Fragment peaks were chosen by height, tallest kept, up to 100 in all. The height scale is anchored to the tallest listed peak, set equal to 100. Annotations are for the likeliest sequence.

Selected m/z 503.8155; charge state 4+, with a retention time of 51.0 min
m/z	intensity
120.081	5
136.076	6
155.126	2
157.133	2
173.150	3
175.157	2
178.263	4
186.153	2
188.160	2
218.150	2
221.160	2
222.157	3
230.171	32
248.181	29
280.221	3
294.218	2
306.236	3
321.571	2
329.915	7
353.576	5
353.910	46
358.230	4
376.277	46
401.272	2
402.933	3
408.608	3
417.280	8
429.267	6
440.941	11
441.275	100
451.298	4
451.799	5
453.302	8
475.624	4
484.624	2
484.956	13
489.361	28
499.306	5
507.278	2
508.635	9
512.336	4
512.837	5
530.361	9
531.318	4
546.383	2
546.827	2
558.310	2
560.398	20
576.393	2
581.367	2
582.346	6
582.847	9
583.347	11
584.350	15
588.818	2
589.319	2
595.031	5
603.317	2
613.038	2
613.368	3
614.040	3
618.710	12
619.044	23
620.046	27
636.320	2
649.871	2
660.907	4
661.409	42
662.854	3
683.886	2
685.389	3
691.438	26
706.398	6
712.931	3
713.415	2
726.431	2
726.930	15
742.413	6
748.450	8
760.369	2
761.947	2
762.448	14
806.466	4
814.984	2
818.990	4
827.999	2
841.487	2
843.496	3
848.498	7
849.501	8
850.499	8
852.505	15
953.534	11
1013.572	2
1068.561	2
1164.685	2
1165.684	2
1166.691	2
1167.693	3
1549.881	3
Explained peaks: b5^3+ (441.275), y1 (376.277), b3^3+ (353.910), b5^2+ (661.409), whole tag (230.171), y2 (489.361), y4 (691.438), y3 (560.398), b6^2+ (726.930), b7^2+ (762.448), b6^3+ (484.956), y6 (953.534), b3^2+ (530.361), b7^3+ (508.635), immonium F (120.081), y5 (806.466), b8^2+ (818.990), b4^3+ (402.933), y7 (1068.561), y8^2+ (713.415), b1^2+ (294.218)
Match: [+229.1629]-K[+229.1629]K[+229.1629]DFDMALK[+229.1629], high
Modified residues: a TMT 6/10/11-plex tag on the N-terminus, a TMT 6/10/11-plex tag on K1, a TMT 6/10/11-plex tag on K2 and a TMT 6/10/11-plex tag on K9
Monoisotopic mass: 2011.2311 Da
Share of listed intensity explained: 52%
Bonds covered: 8 of 8
Measured neutral mass: 2011.233 Da
Residues whose order the peaks leave open: none

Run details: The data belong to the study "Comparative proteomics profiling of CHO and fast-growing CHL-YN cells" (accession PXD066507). The material is from Cricetulus griseus. Experimental condition: tmt channels: CHO-K1-IgG cells, CHL-YN-IgG cells, lung tissue (triplicates); fraction: 24. The enzyme used for digestion was trypsin. These are HCD spectra acquired on Orbitrap Fusion Lumos.